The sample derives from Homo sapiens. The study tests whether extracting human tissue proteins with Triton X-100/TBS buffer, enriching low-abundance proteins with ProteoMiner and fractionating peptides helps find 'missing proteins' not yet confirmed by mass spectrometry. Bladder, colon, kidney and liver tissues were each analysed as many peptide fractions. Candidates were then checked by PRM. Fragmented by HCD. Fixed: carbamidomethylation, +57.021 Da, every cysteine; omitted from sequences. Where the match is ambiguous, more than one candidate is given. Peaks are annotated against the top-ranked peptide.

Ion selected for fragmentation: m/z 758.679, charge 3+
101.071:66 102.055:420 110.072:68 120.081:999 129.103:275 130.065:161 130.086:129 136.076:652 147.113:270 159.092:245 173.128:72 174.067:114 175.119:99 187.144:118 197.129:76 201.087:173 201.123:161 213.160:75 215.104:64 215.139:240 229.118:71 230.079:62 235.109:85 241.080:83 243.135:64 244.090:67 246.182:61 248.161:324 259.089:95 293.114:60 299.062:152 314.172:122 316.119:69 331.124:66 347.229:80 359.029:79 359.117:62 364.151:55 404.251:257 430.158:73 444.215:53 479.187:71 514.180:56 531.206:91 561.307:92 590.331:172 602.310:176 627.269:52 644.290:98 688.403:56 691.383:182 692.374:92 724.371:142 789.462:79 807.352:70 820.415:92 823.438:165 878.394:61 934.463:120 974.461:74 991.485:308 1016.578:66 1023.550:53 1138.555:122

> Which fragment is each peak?
Imm-F 120.081; Imm-Y 136.076; Imm-E 102.055; y2 248.161; y9 991.485; y1-H2O 129.103; y1 147.113; y4 404.251; Imm-W 159.092; b2 215.139; y6 691.383; internal-EA 201.087; y5 590.331; internal-VT 201.123; y1-NH3 130.086; y10 1138.555; y8 934.463; a2 187.144; b6 644.290; y7 820.415; internal-AY 235.109; y3 347.229; b2-H2O 197.129; y9-NH3 974.461; internal-NDEA 430.158; internal-VT-CO 173.128; b7 807.352; internal-TND 331.124; internal-ND 230.079; b8 878.394; internal-EAY 364.151; b6-NH3 627.269

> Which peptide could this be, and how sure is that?
ITNDEAYAEEFGNETWGVTK 0.99

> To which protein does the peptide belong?
Calreticulin (CALR, P27797), residues 332 to 351.

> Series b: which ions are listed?
b2, b6, b7 and b8.